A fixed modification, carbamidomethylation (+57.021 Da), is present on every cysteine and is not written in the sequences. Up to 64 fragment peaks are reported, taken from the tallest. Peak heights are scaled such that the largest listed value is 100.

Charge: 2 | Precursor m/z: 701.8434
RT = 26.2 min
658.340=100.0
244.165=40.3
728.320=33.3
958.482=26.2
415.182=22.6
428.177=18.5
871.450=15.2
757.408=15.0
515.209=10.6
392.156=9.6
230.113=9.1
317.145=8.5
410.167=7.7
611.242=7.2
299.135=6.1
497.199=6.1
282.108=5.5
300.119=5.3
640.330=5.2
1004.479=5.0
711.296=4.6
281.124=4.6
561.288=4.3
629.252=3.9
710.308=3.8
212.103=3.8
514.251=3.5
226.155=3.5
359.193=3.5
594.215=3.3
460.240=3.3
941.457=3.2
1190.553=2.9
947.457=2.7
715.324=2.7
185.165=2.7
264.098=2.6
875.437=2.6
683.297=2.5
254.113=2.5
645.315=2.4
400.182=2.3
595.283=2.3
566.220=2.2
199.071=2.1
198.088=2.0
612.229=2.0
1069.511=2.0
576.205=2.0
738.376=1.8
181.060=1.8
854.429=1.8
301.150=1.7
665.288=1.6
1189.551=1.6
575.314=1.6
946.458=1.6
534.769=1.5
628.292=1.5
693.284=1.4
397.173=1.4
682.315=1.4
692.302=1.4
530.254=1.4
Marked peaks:
mz,ion
244.17,y2
359.19,y3
460.24,y4
561.29,y5
658.34,y6
757.41,y7
871.45,y8
958.48,y9
317.15,b3
226.16,y2-H2O
640.33,y6-H2O
854.43,y8-NH3
941.46,y9-NH3
1069.51,y10-NH3
534.77,y10-H2O²⁺
198.09,b2-H2O
199.07,b2-NH3
299.14,b3-H2O
300.12,b3-NH3
428.18,b4-NH3
515.21,b5-NH3
629.25,b6-NH3
728.32,b7-NH3
212.10,internal-TQ-H2O
230.11,internal-TQ
301.15,internal-SNV
415.18,internal-PTTD
Match: QSTQSNVPTTDPK, 0.99
Elemental formula: C57H95N17O24 | Precursor mass error: -1.0 ppm | Explained intensity: 76% | Source protein: ATP synthase subunit 4 (CTHT_0003360, G0RZL3) | Protein positions: 36-48 | Protein's organism: Chaetomium thermophilum | Peptide ends: one end was not made by the enzyme | Residues the ladder does not order: Q1-T3, P12-K13

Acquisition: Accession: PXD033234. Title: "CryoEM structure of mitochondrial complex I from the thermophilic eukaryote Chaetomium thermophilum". Species sampled: Thermochaetoides thermophila. Sample details: material: purified mitochondrial complex I. The protease used was trypsin. Precursors were fragmented using HCD; instrument: Orbitrap Fusion Lumos.